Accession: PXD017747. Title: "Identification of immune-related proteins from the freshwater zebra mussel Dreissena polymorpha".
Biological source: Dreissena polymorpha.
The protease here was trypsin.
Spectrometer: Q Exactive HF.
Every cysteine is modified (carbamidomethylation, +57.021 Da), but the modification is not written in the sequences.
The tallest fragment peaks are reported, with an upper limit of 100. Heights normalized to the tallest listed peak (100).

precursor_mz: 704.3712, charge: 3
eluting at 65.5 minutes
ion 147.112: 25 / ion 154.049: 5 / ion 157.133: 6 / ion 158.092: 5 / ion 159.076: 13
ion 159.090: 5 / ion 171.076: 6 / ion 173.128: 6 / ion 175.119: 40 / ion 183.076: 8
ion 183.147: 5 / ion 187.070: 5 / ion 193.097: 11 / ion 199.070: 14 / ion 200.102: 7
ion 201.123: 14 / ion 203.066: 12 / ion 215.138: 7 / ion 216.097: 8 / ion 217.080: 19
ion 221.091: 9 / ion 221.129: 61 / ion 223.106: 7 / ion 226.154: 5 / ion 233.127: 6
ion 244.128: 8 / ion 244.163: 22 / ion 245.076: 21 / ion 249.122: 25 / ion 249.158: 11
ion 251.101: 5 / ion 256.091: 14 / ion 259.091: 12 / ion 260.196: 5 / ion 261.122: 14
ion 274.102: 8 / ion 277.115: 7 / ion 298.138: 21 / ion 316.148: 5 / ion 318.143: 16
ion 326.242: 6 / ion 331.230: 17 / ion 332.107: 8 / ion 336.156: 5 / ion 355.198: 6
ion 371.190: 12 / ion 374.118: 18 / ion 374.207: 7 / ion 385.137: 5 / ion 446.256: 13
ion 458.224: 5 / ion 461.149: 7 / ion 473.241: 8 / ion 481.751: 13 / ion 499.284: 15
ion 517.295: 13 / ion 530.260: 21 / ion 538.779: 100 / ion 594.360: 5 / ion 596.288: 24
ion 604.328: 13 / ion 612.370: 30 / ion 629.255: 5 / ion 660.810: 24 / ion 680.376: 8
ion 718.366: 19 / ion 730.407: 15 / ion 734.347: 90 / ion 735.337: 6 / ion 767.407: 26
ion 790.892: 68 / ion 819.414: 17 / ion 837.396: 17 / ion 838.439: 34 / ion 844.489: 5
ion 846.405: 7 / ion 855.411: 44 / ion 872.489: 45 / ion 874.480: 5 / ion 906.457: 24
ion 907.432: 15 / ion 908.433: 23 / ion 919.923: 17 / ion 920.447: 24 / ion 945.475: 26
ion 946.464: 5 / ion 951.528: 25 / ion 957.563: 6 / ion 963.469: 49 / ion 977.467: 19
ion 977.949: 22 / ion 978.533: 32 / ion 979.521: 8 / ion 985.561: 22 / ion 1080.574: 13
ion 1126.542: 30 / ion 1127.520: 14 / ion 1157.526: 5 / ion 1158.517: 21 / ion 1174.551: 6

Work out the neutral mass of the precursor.
2110.092 Da = 3 × (m/z − 1.00728).

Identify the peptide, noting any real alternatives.
1) AAIDKIPYIYGSTNSADALK 99%

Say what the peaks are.
963.469  y10
872.489  b8
1126.542  y11
612.370  b6
945.475  y10-H2O
147.112  y1
906.457  y9
985.561  b9
718.366  y7
331.230  y3
819.414  y8
499.284  b5
256.091  int. SAD-H2O
446.256  y4
517.295  y5
604.328  y6
371.190  b4
274.102  int. SAD
473.241  y10-H2O²⁺
374.207  int. IPY
844.489  a8
594.360  b6-H2O
260.196  y2

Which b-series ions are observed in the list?
b4, b5, b6, b8 and b9.

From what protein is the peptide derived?
Uncharacterized protein (DPMN_184266, A0A9D4I679), residues 1319 to 1338; number of other genes with the same peptide: 1.

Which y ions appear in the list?
y1, y2, y3, y4, y5, y6, y7, y8, y9, y10 and y11.

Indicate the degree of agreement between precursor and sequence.
A theoretical m/z of 704.3722 puts the error at -1.4 ppm.